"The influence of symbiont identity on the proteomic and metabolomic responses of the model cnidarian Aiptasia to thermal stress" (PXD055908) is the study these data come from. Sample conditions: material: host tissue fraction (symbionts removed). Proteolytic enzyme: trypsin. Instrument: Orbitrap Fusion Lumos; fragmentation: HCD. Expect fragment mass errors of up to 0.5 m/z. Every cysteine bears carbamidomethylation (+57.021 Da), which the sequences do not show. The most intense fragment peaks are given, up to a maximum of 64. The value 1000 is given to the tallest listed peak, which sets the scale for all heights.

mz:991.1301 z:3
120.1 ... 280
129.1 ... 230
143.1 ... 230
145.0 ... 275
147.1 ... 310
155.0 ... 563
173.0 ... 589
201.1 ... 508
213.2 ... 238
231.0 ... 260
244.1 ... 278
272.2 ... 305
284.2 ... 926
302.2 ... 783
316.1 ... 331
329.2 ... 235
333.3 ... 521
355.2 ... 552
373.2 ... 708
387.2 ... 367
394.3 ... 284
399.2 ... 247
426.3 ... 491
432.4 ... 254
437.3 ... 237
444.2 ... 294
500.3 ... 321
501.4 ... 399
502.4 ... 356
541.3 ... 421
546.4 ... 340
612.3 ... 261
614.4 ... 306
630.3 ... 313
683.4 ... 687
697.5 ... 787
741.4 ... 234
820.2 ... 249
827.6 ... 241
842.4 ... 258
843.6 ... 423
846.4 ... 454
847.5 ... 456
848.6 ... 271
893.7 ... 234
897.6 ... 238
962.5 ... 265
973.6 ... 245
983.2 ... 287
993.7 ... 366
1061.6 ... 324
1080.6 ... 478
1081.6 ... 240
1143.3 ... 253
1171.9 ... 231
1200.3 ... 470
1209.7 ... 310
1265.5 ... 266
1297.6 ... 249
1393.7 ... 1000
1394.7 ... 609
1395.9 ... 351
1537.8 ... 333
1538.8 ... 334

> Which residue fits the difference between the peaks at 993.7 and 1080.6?
Difference 86.9, in line with serine (S) (residue mass 87.0).

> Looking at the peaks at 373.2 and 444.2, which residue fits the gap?
The distance between the peaks is 71.0, which fits the residue mass of alanine (A), 71.0.

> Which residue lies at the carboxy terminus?
Lysine, symbol K.

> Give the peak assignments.
ion	m/z
y1+ +K	147.1
y3+ +SV	333.3
y4+ +V	432.4
y5+ +N	546.4
y6+ +H	683.4
y7+ +Y	846.4
y8+ +F	993.7
y9+ +S	1080.6
y10+ +E	1209.7
y12+ +PS	1393.7
y12++	697.5
y14+ +GS	1537.8
y16++ +TF	893.7
y21++	1143.3
y22++ +G	1171.9
y23++ +G	1200.3
b2+ +AT	173.0
b3+ +E	302.2
b4+ +A	373.2
b5+ +A	444.2
b7+ +EG	630.3
y1-H2O+	129.1
b3-H2O+	284.2
b4-H2O+	355.2
b7-H2O+	612.3
imm F	120.1
y9+ 13C	1081.6
y12+ 13C	1394.7
y14+ 13C	1538.8

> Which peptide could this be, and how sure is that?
{"ATEAAEGGPAM[+15.9949]ALTFGSPSESFYHNVSVK": "98%"}

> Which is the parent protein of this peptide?
ATP synthase F(1) complex subunit delta, mitochondrial (A0A913WY29), residues 25 to 53.

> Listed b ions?
b2, b3, b4, b5 and b7.

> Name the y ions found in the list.
y1, y3, y4, y5, y6, y7, y8, y9, y10, y12, y14, y16, y21, y22 and y23.